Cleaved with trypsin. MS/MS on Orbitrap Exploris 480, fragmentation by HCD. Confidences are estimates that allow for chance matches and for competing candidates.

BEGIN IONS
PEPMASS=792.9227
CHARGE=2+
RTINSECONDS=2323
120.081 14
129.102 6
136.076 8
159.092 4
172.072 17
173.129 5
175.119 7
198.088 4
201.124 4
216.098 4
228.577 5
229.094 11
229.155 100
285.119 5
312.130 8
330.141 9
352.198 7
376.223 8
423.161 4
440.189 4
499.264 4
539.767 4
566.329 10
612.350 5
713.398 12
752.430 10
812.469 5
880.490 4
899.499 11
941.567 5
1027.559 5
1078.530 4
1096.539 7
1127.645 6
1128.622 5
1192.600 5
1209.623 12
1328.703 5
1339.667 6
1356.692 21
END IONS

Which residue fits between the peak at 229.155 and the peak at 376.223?
It works out to 147.068, which fits phenylalanine (F) (residue mass 147.068).

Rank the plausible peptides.
NGGTQSVTLTHLFPL (confident, 99%)

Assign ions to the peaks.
[(229.155, "y2"), (1356.692, "b13"), (172.072, "b2"), (120.081, "imm F"), (1209.623, "b12"), (229.094, "b3"), (330.141, "b4"), (312.130, "b4-H2O"), (376.223, "y3"), (1096.539, "b11"), (352.198, "int(LTH)"), (1127.645, "y10"), (1339.667, "b13-NH3"), (1192.600, "b12-NH3"), (173.129, "int(VT-CO)"), (1328.703, "a13"), (198.088, "int(QS-H2O)"), (201.124, "int(VT)"), (440.189, "b5-H2O"), (539.767, "b11-H2O++"), (1078.530, "b11-H2O"), (499.264, "int(THLF)"), (216.098, "int(QS)")]

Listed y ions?
y2, y3 and y10.

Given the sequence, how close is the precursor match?
Against the calculated m/z of 792.9227, the error is +0.1 ppm.

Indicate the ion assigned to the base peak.
The peak at m/z 229.155 is assigned to y2, which represents the last 2 residues (PL), charge 1+.